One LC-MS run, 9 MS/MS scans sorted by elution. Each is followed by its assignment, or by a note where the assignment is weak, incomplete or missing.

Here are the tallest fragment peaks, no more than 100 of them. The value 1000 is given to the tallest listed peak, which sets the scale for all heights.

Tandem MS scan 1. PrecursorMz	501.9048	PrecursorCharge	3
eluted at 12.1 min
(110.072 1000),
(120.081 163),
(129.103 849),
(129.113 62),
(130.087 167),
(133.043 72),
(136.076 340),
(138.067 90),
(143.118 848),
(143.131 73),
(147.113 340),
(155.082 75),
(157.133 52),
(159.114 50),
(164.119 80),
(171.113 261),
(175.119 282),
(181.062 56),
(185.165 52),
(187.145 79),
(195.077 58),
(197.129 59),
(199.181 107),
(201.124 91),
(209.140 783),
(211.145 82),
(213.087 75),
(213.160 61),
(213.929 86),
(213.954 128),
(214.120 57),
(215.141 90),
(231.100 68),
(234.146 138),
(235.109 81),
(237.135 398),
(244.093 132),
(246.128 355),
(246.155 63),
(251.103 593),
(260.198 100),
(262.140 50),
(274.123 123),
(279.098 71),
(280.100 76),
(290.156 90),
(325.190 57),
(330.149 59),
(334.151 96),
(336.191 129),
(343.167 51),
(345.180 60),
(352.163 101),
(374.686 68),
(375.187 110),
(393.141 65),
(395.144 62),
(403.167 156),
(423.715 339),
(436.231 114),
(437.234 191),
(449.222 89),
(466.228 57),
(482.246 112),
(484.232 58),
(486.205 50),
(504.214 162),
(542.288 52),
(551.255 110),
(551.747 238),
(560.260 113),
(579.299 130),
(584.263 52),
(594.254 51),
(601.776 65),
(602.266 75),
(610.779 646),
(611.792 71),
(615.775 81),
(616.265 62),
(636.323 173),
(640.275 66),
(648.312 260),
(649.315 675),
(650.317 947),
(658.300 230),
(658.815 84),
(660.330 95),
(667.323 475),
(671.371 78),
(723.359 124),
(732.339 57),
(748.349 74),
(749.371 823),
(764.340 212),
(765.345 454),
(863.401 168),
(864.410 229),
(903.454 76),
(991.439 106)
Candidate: C(+57.02)LETPGPP(+15.99)GPP(+15.99)GHR (75%)
Interpreted peaks: 110.072 imm(H), 129.113 imm(R), 133.043 a1, 175.119 y1, 246.128 a2, 274.123 b2, 290.156 y5++, 375.187 y7++, 403.167 b3, 423.715 y8++, 482.246 y4, 486.205 b4-H2O, 504.214 b4, 579.299 y5, 636.323 y6, 640.275 b6-H2O, 732.339 y7-NH3, 749.371 y7, 903.454 y9

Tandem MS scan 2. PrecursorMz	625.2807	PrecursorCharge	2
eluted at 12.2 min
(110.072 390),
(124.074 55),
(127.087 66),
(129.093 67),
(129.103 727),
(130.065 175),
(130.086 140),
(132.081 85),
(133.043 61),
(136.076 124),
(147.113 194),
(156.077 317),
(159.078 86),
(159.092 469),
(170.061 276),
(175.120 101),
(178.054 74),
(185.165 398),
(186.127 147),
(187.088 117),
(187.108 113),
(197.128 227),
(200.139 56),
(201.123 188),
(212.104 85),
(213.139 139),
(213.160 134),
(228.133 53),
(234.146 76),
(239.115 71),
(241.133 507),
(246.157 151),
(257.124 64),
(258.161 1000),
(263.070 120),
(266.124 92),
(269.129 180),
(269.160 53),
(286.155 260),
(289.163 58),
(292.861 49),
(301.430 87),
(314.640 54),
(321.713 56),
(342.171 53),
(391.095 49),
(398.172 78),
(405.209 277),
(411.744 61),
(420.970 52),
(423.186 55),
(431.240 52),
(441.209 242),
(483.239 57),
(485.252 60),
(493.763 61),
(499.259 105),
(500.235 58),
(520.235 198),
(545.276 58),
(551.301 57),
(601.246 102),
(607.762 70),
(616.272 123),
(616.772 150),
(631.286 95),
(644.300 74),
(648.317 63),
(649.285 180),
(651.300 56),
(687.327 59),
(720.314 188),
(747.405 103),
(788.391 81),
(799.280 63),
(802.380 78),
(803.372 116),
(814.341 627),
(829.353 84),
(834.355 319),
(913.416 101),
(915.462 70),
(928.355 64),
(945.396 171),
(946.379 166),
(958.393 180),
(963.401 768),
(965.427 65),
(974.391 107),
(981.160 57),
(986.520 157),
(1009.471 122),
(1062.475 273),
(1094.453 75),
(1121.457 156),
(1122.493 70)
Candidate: WVENAEDGNSK via the M+1 peak (99%)
Bonds covered: 9 of 10 | Protein match: Serine incorporator 2 (serinc2, Q1LXL6) | Protein positions: 188-198 | Species: Danio rerio | Stretches of unproven order: G8-N9
Interpreted peaks: 129.103 y1-H2O, 130.086 y1-NH3, 147.113 y1, 159.092 imm(W), 234.146 y2, 258.161 a2, 286.155 b2, 405.209 y4, 520.235 y5, 616.272 prec-NH3++, 616.772 prec-NH3++ M+1, 649.285 y6, 720.314 y7, 834.355 y8, 945.396 y9-H2O, 946.379 y9-NH3, 963.401 y9, 1062.475 y10

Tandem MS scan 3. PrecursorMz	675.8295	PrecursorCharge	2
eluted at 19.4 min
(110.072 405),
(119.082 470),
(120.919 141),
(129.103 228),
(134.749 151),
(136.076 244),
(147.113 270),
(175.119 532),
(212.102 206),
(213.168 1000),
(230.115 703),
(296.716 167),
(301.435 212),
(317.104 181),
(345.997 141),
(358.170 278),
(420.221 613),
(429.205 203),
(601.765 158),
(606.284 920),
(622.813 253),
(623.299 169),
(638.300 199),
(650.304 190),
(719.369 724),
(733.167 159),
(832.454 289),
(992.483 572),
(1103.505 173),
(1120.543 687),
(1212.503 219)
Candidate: TQQC(+57.02)LLADGTSR via the M+1 peak (99%)
Bonds covered: 7 of 11 | Protein match: Alcohol dehydrogenase 6 (zgc:77938, Q6NZZ1) | Protein positions: 123-134 | Species: Danio rerio | Stretches of unproven order: T1-Q2, A7-D8, G9-S11
Interpreted peaks: 175.119 y1, 212.102 b2-H2O, 230.115 b2, 358.170 b3, 420.221 y4, 606.284 y6, 719.369 y7, 832.454 y8, 992.483 y9, 1120.543 y10

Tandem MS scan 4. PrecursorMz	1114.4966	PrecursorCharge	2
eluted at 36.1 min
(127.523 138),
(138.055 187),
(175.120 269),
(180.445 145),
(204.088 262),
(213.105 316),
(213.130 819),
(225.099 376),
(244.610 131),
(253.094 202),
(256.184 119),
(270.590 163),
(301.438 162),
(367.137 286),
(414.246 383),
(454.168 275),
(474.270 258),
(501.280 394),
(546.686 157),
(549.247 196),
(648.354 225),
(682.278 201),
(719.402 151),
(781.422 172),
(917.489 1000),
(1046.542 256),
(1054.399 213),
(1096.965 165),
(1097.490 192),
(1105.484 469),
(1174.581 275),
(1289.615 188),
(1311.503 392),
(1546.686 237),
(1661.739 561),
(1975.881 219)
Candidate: N(+0.98)HNSIDEQDQEPTAFSPAAR (98%)
Bonds covered: 13 of 19 | Protein match: Lysosomal alpha-glucosidase isoform X1 (gaa2, A0A8M3AXU8) | Protein positions: 705-724 | Species: Danio rerio | Stretches of unproven order: N1-H2, E7-Q8, P12-A14, P17-A19
Interpreted peaks: 175.120 y1, 225.099 a2, 253.094 b2, 367.137 b3, 414.246 y4, 454.168 b4, 501.280 y5, 549.247 b5-H2O, 648.354 y6, 682.278 b6, 917.489 y9, 1046.542 y10, 1054.399 b9, 1105.484 prec-H2O++, 1174.581 y11, 1289.615 y12, 1311.503 b11, 1546.686 y14, 1661.739 y15, 1975.881 y18

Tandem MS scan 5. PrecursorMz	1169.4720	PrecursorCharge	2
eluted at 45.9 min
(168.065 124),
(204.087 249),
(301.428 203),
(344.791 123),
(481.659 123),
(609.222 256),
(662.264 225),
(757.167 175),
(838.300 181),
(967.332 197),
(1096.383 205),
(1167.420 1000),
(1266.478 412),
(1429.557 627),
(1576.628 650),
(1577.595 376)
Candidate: NSM(+15.99)GQQVFYVAEENDC(+57.02)C(+57.02)NR via the M+1 peak (99%)
Bonds covered: 9 of 18 | Protein match: Phospholipid scramblase (si:ch211-71m22.1, A5WVT4) | Protein positions: 87-105 | Species: Danio rerio | Stretches of unproven order: N1-Q6, N14-D15, C16-R19
Interpreted peaks: 609.222 y4, 662.264 b6, 838.300 y6, 967.332 y7, 1096.383 y8, 1167.420 y9, 1266.478 y10, 1429.557 y11, 1576.628 y12

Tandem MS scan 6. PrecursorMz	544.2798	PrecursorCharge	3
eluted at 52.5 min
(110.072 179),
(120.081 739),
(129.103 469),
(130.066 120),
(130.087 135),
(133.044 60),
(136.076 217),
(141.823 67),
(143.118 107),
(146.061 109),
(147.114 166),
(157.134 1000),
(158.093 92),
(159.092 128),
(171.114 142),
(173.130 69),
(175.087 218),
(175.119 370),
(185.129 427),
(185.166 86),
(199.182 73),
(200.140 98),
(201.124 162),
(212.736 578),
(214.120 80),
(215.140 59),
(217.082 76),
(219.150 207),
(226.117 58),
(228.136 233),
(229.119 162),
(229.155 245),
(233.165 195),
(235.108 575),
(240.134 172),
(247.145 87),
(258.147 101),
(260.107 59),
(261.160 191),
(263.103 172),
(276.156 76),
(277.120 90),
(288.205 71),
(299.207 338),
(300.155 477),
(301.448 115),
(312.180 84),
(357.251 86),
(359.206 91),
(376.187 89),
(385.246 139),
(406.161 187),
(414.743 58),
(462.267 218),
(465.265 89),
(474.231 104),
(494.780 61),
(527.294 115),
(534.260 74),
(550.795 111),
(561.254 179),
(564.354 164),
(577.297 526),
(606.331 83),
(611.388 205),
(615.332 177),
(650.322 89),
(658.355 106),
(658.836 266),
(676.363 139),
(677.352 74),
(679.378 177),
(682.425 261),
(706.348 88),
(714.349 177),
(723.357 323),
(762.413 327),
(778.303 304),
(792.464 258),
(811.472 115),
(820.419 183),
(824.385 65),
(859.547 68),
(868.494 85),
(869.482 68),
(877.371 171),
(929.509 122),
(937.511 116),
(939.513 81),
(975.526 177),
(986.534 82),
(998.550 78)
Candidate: ALESENGHLDLYLR via the M+1 peak (99%)
Bonds covered: 10 of 13 | Stretches of unproven order: A1-L2, S4-E5, L11-Y12
Interpreted peaks: 110.072 imm(H), 136.076 imm(Y), 157.134 a2, 158.093 y1-NH3, 175.119 y1, 185.129 b2, 288.205 y2, 465.265 y7++, 550.795 y9++, 564.354 y4, 650.322 y11-NH3++, 658.836 y11++, 679.378 y5, 714.349 y12-H2O++, 723.357 y12++, 792.464 y6, 986.534 y8

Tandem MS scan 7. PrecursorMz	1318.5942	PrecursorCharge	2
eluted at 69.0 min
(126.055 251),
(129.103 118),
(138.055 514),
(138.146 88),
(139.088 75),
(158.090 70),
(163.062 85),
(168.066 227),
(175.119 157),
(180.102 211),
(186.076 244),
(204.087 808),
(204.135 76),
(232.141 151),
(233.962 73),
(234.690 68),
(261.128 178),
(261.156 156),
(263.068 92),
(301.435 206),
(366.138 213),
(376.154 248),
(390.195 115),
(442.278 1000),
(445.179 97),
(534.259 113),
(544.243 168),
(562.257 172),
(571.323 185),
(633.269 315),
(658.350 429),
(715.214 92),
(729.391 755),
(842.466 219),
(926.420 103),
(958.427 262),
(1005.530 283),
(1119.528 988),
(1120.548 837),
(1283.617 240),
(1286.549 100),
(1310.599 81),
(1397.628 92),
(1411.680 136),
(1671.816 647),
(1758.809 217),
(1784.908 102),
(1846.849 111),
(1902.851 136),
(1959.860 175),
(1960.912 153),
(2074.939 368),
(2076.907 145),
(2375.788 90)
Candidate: LM(+15.99)DSVN(+0.98)GGSSPYQYDYIASEPLGR (90%)
Bonds covered: 17 of 23 | Protein match: Deoxyribonuclease-1 isoform X1 (dnase1, A0AC58ILR1) | Protein positions: 70-93 | Species: Danio rerio | Stretches of unproven order: L1-M2, S4-V5, N6-G7, G8-S9, P11-Y12, P21-L22
Interpreted peaks: 158.090 y1-NH3, 175.119 y1, 232.141 y2, 261.128 b2, 263.068 internal-M(+15.99)D, 376.154 b3, 442.278 y4, 445.179 b4-H2O, 534.259 a5, 544.243 b5-H2O, 562.257 b5, 571.323 y5, 658.350 y6, 729.391 y7, 842.466 y8, 1005.530 y9, 1120.548 y10, 1283.617 y11, 1411.680 y12, 1671.816 y14, 1758.809 y15, 1902.851 y17, 2074.939 y19

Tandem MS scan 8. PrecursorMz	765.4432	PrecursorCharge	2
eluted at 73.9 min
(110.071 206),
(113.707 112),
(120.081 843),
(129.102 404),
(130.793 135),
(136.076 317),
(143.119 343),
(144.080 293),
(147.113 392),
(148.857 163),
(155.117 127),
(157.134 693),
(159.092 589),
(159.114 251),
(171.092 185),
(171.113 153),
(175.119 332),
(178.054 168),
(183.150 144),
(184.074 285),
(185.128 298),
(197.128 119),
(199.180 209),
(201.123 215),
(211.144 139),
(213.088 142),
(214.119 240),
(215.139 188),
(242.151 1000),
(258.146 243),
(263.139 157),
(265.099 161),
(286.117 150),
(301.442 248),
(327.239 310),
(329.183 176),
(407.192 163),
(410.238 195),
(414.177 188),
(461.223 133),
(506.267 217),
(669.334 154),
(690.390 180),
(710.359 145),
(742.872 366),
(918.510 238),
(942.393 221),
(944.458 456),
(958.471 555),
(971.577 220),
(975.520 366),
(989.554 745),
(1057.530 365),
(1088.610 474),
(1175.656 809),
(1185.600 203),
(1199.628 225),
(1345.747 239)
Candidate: AIGLSVADLTETLVK (99%)
Bonds covered: 8 of 14 | Protein match: L-lactate dehydrogenase B-A chain (ldhba, Q9PVK4) | Protein positions: 252-266 | Species: Danio rerio | Stretches of unproven order: A1-I2, D8-L9, T10-V14
Interpreted peaks: 129.102 y1-H2O, 147.113 y1, 157.134 a2, 185.128 b2, 242.151 b3, 258.146 internal-GLS, 690.390 y6, 918.510 y8, 989.554 y9, 1088.610 y10, 1175.656 y11, 1345.747 y13

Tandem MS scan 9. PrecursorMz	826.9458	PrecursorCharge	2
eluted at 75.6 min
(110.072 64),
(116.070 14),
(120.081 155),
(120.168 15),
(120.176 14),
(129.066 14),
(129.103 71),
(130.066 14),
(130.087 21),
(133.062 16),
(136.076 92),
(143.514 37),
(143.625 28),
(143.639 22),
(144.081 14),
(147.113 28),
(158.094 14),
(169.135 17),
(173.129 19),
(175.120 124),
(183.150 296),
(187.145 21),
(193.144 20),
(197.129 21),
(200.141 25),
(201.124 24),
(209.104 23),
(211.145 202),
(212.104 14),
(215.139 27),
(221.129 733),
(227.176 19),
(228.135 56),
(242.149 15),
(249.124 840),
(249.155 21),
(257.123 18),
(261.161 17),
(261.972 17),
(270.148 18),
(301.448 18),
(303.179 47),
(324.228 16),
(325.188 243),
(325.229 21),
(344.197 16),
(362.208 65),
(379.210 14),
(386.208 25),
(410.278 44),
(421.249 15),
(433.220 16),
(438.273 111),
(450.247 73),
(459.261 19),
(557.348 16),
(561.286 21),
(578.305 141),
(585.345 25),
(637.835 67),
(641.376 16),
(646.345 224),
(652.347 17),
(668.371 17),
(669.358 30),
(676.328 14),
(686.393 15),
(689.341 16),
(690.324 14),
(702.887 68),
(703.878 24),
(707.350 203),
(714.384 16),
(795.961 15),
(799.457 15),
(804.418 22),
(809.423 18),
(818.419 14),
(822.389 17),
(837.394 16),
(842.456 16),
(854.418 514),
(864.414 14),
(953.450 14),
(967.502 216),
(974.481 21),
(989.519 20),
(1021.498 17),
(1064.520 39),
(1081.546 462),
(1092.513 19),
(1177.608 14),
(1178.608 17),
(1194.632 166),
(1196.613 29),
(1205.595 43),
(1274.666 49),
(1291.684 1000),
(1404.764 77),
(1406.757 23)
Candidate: TFLPINLFEQFQR (50%) / TFLPLNLFEQFQR (50%)
The I/L forms fit the peaks equally well.
Interpreted peaks (best match): 120.081 imm(F), 158.094 y1-NH3, 175.120 y1, 183.150 internal-LP-CO, 200.141 internal-IN-CO, 211.145 internal-LP, 221.129 a2, 228.135 internal-IN, 249.124 b2, 261.161 internal-FL, 303.179 y2, 324.228 internal-LPI, 325.188 internal-PIN, 344.197 b3-H2O, 362.208 b3, 433.220 y3-NH3, 438.273 internal-LPIN, 450.247 y3, 459.261 b4, 578.305 y4, 585.345 internal-PINLF, 637.835 y10-NH3++, 646.345 y10++, 669.358 b6-NH3, 686.393 b6, 689.341 y5-H2O, 690.324 y5-NH3, 702.887 y11++, 707.350 y5, 714.384 internal-PINLFE, 837.394 y6-NH3, 854.418 y6, 967.502 y7, 1064.520 y8-NH3, 1081.546 y8, 1177.608 y9-NH3, 1178.608 y9-NH3 M+1, 1194.632 y9, 1274.666 y10-NH3, 1291.684 y10, 1404.764 y11

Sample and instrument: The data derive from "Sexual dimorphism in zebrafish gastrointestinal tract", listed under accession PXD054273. The sample was obtained from Danio rerio. Sample conditions: material: gastrointestinal tract. Digestion enzyme: trypsin. Acquisition: HCD on Q Exactive HF.